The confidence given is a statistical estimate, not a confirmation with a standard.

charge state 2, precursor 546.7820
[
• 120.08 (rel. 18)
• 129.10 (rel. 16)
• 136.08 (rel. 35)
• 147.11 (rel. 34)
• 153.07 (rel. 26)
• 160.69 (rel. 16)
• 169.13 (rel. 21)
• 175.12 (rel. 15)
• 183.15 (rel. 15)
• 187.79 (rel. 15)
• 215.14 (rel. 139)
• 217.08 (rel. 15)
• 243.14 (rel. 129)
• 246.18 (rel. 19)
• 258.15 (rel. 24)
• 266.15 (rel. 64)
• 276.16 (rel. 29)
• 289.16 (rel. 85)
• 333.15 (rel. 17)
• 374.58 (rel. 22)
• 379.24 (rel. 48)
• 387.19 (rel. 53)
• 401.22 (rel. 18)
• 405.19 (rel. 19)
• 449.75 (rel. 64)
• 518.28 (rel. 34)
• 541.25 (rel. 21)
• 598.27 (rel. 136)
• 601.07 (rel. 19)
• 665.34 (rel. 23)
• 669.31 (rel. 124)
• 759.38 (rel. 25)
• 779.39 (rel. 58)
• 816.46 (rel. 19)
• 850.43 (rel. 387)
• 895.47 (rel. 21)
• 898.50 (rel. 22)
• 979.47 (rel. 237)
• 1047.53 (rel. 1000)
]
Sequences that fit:
1) IEANFLEEK | 0.99
Formula: C49H77N11O17
Mass error: -0.4 ppm
Share of listed intensity explained: 40%
Bonds covered: 8 of 8
Protein match: BRISC and BRCA1-A complex member 2 (LOC113495474, A0A7E5VP06)
Position in protein: 91-99
Taxon: Trichoplusia ni
Order not shown by the fragments: none
Fragment annotation: y1 = 147.11 | y2 = 276.16 | y3 = 405.19 | y4 = 518.28 | y5 = 665.34 | y6 = 779.39 | y7 = 850.43 | y8 = 979.47 | b2 = 243.14 | y1-H2O = 129.10 | y2-H2O = 258.15 | y3-H2O = 387.19 | a2 = 215.14 | internal ANF = 333.15 | imm(F) = 120.08

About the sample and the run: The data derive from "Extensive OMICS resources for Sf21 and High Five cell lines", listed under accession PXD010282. Organisms in this study: Spodoptera frugiperda and Trichoplusia ni. Sample conditions: strain: High Five; material: cells; extract: tryptic peptides, high pH reversed-phase prefractionated; method: MaxQuant Andromeda peak list, HCD FTMS. Proteolysis: trypsin. These are deconvoluted peaks, so an ion of higher charge, the precursor included, can appear at its 1+ m/z.